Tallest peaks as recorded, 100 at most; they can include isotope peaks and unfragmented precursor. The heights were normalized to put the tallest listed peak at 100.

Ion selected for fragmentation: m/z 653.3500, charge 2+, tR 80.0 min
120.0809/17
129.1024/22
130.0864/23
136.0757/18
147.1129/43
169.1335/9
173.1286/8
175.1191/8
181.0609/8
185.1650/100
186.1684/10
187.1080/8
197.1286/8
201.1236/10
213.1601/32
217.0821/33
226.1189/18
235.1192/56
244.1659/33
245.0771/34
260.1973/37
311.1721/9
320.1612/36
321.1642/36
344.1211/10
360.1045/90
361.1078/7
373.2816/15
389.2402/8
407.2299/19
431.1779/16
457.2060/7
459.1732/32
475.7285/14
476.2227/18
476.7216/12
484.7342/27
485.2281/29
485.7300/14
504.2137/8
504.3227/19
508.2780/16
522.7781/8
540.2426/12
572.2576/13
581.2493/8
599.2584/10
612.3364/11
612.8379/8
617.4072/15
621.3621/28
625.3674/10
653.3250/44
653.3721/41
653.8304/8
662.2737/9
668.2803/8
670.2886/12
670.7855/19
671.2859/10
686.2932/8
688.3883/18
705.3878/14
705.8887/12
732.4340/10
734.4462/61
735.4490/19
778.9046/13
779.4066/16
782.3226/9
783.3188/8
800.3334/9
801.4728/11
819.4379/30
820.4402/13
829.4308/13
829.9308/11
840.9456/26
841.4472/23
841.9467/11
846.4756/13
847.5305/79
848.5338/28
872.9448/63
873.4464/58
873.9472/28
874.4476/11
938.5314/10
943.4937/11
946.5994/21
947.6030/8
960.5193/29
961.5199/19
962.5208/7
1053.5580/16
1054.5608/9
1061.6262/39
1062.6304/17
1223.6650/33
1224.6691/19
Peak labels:
ion	m/z
b3	360.1045
y7	847.5305
y6	734.4462
y1	147.1129
y9	1061.6262
b2	245.0771
y2	244.1659
a2	217.0821
b4	459.1732
y5	621.3621
y7 iso1	848.5338
y1-NH3	130.0864
y1-H2O	129.1024
y8	946.5994
y6 iso1	735.4490
y3	407.2299
immonium Y	136.0757
y9 iso1	1062.6304
a4	431.1779
y4	508.2780
b5	572.2576
y8 iso1	947.6030
b3 iso1	361.1078
Possible peptides:
1. DEDVIILTYPK, almost certain, 99%
Modifications: none | Elemental formula: C60H96N12O20 | Share of listed intensity explained: 33% | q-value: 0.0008 | Measured neutral mass: 1304.685 Da
Apparently also in the isolation window: VISTM(ox)SVGIDHLALDEIK/3 at m/z 653.02, with b2 213.1601, y2 260.1973, y3 389.2402, y6 688.3883, y7 801.4728, y8 938.5314, y9 1053.5580, y11 1223.6650

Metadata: Source organism: Homo sapiens. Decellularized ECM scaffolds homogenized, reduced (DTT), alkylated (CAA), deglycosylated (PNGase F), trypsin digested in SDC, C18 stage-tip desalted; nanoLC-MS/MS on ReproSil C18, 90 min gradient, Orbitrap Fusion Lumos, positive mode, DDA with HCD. Protein cleavage by trypsin. For these measurements the instrument was Orbitrap Fusion Lumos and fragmentation was done by HCD.